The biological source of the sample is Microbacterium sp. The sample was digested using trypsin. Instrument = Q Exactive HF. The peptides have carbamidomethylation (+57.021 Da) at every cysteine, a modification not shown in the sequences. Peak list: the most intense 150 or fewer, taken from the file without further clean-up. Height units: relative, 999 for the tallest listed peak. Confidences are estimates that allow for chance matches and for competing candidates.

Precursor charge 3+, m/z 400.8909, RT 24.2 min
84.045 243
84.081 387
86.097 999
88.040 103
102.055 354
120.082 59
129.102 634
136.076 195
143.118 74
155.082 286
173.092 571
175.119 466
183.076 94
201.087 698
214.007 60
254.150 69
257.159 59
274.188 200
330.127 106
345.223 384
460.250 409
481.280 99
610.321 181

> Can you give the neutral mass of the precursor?
The expression (m/z − 1.00728) × 3 evaluates to 1199.651 Da.

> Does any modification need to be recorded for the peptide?
Modifications to report: none.

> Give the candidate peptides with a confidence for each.
EAVKAELDAVR [99%]

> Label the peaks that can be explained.
86.097 -> imm L/I, 201.087 -> b2, 173.092 -> a2, 175.119 -> y1, 460.250 -> y4, 84.081 -> imm K-NH3, 345.223 -> y3, 102.055 -> a1, 84.045 -> imm E-H2O, 274.188 -> y2, 610.321 -> b6-H2O, 88.040 -> imm D, 481.280 -> b5-H2O, 183.076 -> b2-H2O, 257.159 -> y2-NH3

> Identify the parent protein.
2-succinyl-5-enolpyruvyl-6-hydroxy-3-cyclohexene-1-carboxylate synthase (menD, A0AAD4A0A1, Microbacterium maritypicum), residues 357 to 367.

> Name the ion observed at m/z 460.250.
That's y4 at m/z 460.250, in other words the last 4 residues (DAVR), charge 1+.